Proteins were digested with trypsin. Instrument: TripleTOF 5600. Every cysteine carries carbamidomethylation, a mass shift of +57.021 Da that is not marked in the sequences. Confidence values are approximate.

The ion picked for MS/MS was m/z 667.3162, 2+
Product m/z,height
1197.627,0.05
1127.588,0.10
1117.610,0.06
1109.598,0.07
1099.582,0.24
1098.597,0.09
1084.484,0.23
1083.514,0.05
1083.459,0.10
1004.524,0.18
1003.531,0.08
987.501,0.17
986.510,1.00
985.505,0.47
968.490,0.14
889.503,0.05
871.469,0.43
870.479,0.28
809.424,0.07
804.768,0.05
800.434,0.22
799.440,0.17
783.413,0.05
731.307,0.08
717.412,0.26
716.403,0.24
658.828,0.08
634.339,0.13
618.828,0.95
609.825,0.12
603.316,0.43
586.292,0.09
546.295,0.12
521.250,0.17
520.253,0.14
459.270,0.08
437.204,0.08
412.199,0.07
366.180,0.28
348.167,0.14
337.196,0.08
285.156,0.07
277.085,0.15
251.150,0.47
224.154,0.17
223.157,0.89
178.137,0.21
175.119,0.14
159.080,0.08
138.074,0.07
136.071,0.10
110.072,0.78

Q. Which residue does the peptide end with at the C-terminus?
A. Arginine (R)

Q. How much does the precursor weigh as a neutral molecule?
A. The expression (m/z − 1.00728) × 2 evaluates to 1332.618 Da.

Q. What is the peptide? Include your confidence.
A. HIDAT[+79.9663]LGSGNLR [99%]

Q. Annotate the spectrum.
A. y1 175.119, y4 459.270, y5 546.295, y6 603.316, y7 716.403, b2 251.150, b3 366.180, b6 731.307, y6-NH3 586.292, y8-H3PO4 799.440, y9-H3PO4 870.479, y10-H3PO4 985.505, y11-H3PO4 1098.597, b3-H2O 348.167, b5-H3PO4 520.253, a2 223.157, int(GNL) 285.156, H immonium 110.072

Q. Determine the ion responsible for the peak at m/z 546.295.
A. m/z 546.295 corresponds to y5, i.e. the last 5 residues (SGNLR), charge 1+.

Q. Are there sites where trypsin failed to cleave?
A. None were missed.

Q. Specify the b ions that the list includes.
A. b2, b3 and b6.

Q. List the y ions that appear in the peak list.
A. y1, y4, y5, y6 and y7.